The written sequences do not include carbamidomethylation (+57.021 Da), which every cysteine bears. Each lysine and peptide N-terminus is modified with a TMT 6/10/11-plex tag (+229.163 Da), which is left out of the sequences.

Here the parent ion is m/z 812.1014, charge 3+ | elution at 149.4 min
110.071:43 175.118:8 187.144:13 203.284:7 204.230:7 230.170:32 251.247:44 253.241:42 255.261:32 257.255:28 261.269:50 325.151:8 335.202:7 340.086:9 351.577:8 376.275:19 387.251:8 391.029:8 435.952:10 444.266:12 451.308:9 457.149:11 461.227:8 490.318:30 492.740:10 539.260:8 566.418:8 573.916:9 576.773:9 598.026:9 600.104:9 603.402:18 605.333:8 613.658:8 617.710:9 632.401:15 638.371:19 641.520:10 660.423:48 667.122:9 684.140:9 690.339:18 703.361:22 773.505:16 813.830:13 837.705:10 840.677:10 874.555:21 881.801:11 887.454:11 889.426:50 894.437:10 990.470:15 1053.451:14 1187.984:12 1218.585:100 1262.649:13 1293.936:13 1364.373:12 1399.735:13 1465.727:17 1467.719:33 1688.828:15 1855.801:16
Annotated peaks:
y1 376.275
y2 490.318
y3 603.402
y4 660.423
y5 773.505
y6 874.555
b2 444.266
b4 703.361
b6 889.426
b7 990.470
b9 1218.585
cleaved tag 230.170
Top candidate: VDMQGETIDPGSTTLGINK
Est. probability: 0.99
Monoisotopic mass: 2433.2827 Da; Intensity explained: 34%; Source protein: Adducin (MGAL_10B092214, A0A8B6HF54); Location: 186-204; Protein's organism: Mytilus galloprovincialis; Precursor neutral mass: 2433.282 Da

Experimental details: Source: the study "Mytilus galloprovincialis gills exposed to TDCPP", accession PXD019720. The biological material was derived from Mytilus galloprovincialis. Sample conditions: run type: fraction series; material: gills; mixed conditions: control, solvent control (acetone) and TDCPP 10 µg/L at 7 and 28 days; extract: high pH reversed-phase peptide fraction; fraction: fraction 4. The digest was prepared with trypsin. Measurements were performed with LTQ Orbitrap Elite as the instrument.